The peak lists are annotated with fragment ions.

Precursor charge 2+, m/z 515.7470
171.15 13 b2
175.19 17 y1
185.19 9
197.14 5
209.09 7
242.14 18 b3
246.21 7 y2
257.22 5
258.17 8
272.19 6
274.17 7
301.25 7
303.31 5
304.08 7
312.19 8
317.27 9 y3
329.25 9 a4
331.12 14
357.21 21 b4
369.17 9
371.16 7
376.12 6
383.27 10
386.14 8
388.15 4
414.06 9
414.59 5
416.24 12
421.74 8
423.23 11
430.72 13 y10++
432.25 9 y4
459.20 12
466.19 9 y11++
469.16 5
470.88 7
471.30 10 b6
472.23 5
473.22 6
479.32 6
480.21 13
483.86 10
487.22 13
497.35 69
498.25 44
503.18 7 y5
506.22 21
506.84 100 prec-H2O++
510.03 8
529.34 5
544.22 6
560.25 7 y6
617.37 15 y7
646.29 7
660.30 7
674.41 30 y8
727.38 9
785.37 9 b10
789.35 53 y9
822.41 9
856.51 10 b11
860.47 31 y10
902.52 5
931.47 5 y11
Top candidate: VAADGGGADAAR
Confidence: 99%
Chemical formula: C40H67N15O17 | Monoisotopic mass: 1029.4839 Da | Precursor mass error: -4.4 ppm | Backbone bonds with an ion: 11 of 11 | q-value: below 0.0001 | Measured neutral mass: 1029.479 Da | Order not fixed by the main ion series: none

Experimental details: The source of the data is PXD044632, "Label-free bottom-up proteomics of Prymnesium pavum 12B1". This sample is of Prymnesium parvum origin. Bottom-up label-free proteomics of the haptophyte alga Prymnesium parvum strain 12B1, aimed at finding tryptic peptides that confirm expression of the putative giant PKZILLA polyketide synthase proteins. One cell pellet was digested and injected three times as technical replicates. Sample details: strain: 12B1; material: lyophilized cell pellet; extract: tryptic peptides (urea/SDS lysate). Proteins were digested with trypsin. Acquisition: CID on Orbitrap Fusion. Expect fragment mass errors of up to 0.5 m/z.